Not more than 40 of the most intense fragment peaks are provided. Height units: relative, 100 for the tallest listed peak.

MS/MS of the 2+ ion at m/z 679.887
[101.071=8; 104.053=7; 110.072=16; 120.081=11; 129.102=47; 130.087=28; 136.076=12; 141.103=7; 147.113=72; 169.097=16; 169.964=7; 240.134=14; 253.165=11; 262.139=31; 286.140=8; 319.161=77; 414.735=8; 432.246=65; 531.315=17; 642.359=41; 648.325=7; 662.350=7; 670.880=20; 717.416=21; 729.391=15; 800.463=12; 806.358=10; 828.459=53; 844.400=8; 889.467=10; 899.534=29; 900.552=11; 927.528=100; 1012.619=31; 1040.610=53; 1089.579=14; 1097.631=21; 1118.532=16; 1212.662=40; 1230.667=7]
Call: LRSIGDSVVIGDK
Confidence in the match: firm
Molecular formula: C58H103N17O20
Calculated mass: 1357.7565 Da
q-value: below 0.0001
Protein match: Inositol 1,4,5-trisphosphate-gated calcium channel ITPR1 (Itpr1, P11881)
Protein positions: 169-181
Precursor neutral mass: 1357.759 Da
Residues the ladder does not order: L1-R2, S3-I4, G5-D6
Marked peaks: 129.10: y_1-H2O, 130.09: y_1-NH3, 147.11: y_1, 253.17: b_2-NH3, 262.14: y_2, 286.14: internal IGD, 319.16: y_3, 414.74: b_8 2+, 432.25: y_4, 531.32: y_5, 642.36: b_6, 670.88: parent-H2O 2+, 717.42: y_7, 729.39: b_7, 800.46: a_8, 828.46: b_8, 889.47: y_9, 899.53: a_9, 927.53: b_9, 1012.62: a_10, 1040.61: b_10, 1089.58: y_11, 1097.63: b_11, 1212.66: b_12

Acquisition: The specimen is from Mus musculus. Sample conditions: strain: C57BL/10J; extract: SDS lysate, MED FASP LysC and trypsin digest. For digestion, trypsin was used. For these measurements the instrument was Q Exactive HF and fragmentation was done by HCD.